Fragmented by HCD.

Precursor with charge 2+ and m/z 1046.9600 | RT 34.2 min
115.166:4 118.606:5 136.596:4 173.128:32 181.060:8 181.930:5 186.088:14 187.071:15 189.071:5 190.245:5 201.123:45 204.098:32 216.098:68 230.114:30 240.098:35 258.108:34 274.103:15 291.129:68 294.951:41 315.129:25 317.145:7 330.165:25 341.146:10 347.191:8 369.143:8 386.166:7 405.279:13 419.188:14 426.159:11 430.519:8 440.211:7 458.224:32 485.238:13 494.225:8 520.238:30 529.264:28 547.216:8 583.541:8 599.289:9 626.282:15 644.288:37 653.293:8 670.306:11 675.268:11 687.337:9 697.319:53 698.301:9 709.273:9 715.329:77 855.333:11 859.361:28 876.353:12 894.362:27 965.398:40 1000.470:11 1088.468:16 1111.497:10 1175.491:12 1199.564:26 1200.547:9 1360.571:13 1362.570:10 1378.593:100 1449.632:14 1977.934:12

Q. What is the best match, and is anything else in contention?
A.
- SLEQADAPTSQAGGMETQSQG (99%)

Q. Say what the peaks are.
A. 204.098: y2 | 291.129: y3 | 419.188: y4 | 520.238: y5 | 894.362: y9 | 965.398: y10 | 1378.593: y14 | 1449.632: y15 | 201.123: b2 | 330.165: b3 | 458.224: b4 | 529.264: b5 | 644.288: b6 | 715.329: b7 | 1199.564: b12 | 186.088: y2-18 | 187.071: y2-17 | 274.103: y3-17 | 876.353: y9-18 | 1360.571: y14-18 | 440.211: b4-18 | 626.282: b6-18 | 697.319: b7-18 | 698.301: b7-17 | 1111.497: b11-17 | 173.128: a2 | 189.071: internal GM | 216.098: internal SQ | 230.114: internal TQ | 240.098: internal EQ-18 | 258.108: internal EQ | 315.129: internal QAD | 317.145: internal TSQ | 386.166: internal QADA | 485.238: internal PTSQA

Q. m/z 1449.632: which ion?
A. m/z 1449.632 corresponds to y15, i.e. the last 15 residues (APTSQAGGMETQSQG), charge 1+.